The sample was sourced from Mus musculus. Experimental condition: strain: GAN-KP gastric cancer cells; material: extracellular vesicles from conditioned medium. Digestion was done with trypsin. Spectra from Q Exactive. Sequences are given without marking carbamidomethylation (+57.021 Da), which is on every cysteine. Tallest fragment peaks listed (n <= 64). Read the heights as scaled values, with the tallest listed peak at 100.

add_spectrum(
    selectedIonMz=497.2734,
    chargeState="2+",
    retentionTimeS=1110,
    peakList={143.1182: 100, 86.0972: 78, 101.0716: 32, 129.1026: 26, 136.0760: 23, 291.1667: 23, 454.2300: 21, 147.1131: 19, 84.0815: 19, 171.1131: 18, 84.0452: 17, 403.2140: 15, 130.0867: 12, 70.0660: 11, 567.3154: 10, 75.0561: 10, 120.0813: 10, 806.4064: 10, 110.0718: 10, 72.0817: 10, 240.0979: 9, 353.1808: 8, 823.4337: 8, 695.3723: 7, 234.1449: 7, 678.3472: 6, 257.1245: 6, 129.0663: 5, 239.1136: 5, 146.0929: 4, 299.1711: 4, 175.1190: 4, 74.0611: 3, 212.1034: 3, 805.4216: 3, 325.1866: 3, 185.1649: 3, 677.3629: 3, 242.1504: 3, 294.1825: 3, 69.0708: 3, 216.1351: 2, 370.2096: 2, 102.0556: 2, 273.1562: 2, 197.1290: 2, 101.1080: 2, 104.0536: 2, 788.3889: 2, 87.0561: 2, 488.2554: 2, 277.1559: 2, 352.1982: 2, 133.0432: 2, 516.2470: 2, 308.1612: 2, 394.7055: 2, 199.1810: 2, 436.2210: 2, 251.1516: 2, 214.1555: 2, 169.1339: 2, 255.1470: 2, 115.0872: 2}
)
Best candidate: GIQQLYGSK
How sure: very high
PTMs: none
Theoretical neutral mass: 992.5291 Da
Matched intensity: 78%
Backbone bonds with an ion: 7 of 8
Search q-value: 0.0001
From protein: Matrix metalloproteinase-14 (Mmp14, P53690)
Protein positions: 278-286
Measured neutral mass: 992.532 Da
Stretches of unproven order: G1-I2
Identified fragments:
84.0452,imm(Q-NH3)
84.0815,imm(K-NH3)
86.0972,imm(L/I)
101.0716,imm(Q)
101.1080,imm(K)
129.1026,y1-H2O
130.0867,y1-NH3
136.0760,imm(Y)
143.1182,a2
147.1131,y1
171.1131,b2
214.1555,internal IQ-CO
216.1351,y2-H2O
234.1449,y2
242.1504,internal IQ
257.1245,internal QQ
273.1562,y3-H2O
277.1559,internal LY
291.1667,y3
299.1711,b3
370.2096,internal IQQ
403.2140,y7-H2O²⁺
436.2210,y4-H2O
454.2300,y4
567.3154,y5
677.3629,y6-H2O
678.3472,y6-NH3
695.3723,y6
805.4216,y7-H2O
806.4064,y7-NH3
823.4337,y7